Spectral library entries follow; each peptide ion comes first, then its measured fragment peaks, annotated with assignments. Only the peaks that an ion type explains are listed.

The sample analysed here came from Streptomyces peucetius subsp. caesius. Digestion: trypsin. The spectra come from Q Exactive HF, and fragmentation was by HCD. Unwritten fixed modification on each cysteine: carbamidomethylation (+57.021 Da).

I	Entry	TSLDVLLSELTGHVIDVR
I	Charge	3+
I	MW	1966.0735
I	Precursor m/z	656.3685
mz | Int. % | Ion
159.077 | 13 | internal TG
161.092 | 22 | a2
171.077 | 6 | b2-H2O
173.129 | 10 | internal SL-CO
175.119 | 10 | y1
187.108 | 10 | internal DV-CO
189.087 | 23 | b2
201.123 | 11 | internal SL
213.160 | 7 | internal VL
215.103 | 16 | internal DV
215.140 | 9 | internal LT
229.119 | 9 | internal LD
243.134 | 14 | internal EL
274.187 | 100 | y2
284.161 | 8 | b3-H2O
316.150 | 10 | internal SLD
328.187 | 21 | internal LDV
389.215 | 7 | y3
417.197 | 13 | b4
613.324 | 8 | y11++
738.425 | 6 | y6
795.444 | 21 | y7
896.500 | 20 | y8
1009.588 | 8 | y9
1138.624 | 8 | y10
1225.661 | 20 | y11
Match confidence: almost certain, 99%

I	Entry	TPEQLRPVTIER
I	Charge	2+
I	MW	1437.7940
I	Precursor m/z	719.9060
mz | Int. % | Ion
112.087 | 8 | imm R-NH3
158.092 | 10 | y1-NH3
171.113 | 14 | a2
175.119 | 100 | y1
199.108 | 13 | b2
287.137 | 9 | y2-NH3
556.332 | 29 | y9++
660.867 | 8 | y11-NH3++
669.384 | 12 | y11++
710.898 | 17 | precursor-H2O++
711.396 | 27 | precursor-NH3++
714.414 | 39 | y6
725.398 | 10 | b6
853.484 | 10 | y7-NH3
1094.628 | 7 | y9-NH3
1223.666 | 10 | y10-NH3
1236.695 | 7 | a11
1264.692 | 24 | b11
Match confidence: almost certain, 99%